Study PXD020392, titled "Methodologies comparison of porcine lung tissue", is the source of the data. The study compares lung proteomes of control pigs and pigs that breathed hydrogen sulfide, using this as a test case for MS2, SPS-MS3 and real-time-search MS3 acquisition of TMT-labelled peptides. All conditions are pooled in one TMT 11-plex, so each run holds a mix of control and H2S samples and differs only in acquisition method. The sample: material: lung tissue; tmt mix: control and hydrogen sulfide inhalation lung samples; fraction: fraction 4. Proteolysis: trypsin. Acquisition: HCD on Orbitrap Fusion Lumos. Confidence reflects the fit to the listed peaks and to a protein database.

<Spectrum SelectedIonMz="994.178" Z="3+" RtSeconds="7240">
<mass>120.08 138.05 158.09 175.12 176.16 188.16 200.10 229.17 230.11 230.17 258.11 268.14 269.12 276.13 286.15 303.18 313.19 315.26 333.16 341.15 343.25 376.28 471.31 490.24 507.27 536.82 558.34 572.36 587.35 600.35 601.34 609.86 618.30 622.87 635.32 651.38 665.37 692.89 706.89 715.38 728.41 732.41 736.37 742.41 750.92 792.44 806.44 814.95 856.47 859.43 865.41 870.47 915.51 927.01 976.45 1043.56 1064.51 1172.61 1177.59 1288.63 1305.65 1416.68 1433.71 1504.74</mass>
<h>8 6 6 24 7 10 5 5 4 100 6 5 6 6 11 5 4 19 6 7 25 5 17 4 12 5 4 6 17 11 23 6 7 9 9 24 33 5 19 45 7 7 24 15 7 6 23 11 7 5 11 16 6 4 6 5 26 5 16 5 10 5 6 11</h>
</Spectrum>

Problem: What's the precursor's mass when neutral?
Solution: Result 2979.512 Da; calc: (m/z − 1.00728) × 3.

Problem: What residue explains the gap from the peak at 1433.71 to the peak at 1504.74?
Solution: The two peaks differ by 71.03; this matches alanine (A), residue mass 71.04.

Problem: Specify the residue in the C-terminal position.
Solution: Arginine, symbol R.

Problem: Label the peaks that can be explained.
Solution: y1 at 175.12, y2 at 303.18, y4 at 507.27, y5 at 635.32, y6 at 736.37, y7 at 865.41, y9 at 1064.51, y10 at 1177.59, y11 at 1305.65, y12 at 1433.71, y13 at 1504.74, b1 at 343.25, b2 at 471.31, b3 at 600.35, b4 at 715.38, b5^2+ at 536.82, b6^2+ at 601.34, b7^2+ at 665.37, y1-NH3 at 158.09, y2-NH3 at 286.15, y4-NH3 at 490.24, y5-NH3 at 618.30, y8-NH3 at 976.45, y11-NH3 at 1288.63, y12-NH3 at 1416.68, a1 at 315.26, a3 at 572.36, internal AQ at 200.10, internal TQ at 230.11, internal QE at 258.11, internal FQ at 276.13, internal QLA at 313.19, internal QGF at 333.16, imm F at 120.08, tag ion at 230.17

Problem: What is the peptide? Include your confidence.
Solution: {"(tmt)-LQEDK(tmt)EQM(ox)AQQLAQETQGFQR": 0.99}

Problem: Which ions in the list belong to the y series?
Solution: y1, y2, y4, y5, y6, y7, y9, y10, y11, y12 and y13.

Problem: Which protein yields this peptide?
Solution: Plectin (A0A8D0NHE9), residues 3108 to 3128; it is shared, with other genes numbering 25.

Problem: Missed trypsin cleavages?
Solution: Yes, 1: after K5.

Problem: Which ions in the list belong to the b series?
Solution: b1, b2, b3, b4, b5, b6 and b7.